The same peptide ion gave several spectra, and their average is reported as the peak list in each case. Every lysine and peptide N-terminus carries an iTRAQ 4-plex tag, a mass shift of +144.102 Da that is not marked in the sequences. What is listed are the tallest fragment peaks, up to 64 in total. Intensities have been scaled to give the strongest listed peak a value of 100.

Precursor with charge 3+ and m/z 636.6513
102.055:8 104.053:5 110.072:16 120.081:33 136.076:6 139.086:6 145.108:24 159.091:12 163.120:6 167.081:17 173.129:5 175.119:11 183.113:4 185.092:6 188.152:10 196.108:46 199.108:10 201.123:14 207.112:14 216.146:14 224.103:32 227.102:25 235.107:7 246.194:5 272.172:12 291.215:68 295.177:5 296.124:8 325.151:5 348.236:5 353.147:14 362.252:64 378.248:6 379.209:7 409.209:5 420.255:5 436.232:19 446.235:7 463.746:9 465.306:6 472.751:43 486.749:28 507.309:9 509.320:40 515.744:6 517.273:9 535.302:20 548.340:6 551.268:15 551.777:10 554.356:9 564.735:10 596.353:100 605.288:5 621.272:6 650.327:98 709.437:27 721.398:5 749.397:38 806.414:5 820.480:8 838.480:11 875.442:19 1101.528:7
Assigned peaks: y1 +K 291.215, y2 +A 362.252, y3 +F 509.320, y4 +S 596.353, y5 +I 709.437, y6 +E 838.480, b1 +A 216.146, b2 +Y 379.209, b3 +G 436.232, b4 +V 535.302, b5 +D 650.327, b6 +V 749.397, b7 +G 806.414, b8-H3PO4 875.442, b10-H3PO4 1101.528, a1 188.152, a4 507.309, a6 721.398, internal IS-CO 173.129, internal IS-H2O 183.113, internal PE-CO 199.108, internal IS 201.123, internal SF-CO 207.112, internal PE 227.102, internal SF 235.107, imm(E) 102.055, imm(F) 120.081, imm(Y) 136.076, cleaved tag 145.108
Top hit: AYGVDVGS[+79.9663]PEISFAK (prob. 0.99)
Theoretical neutral mass: 1906.9321 Da
Intensity explained: 64%
Backbone bonds with an ion: 13 of 14

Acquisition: Organism: Mus musculus. Dissociation method: HCD.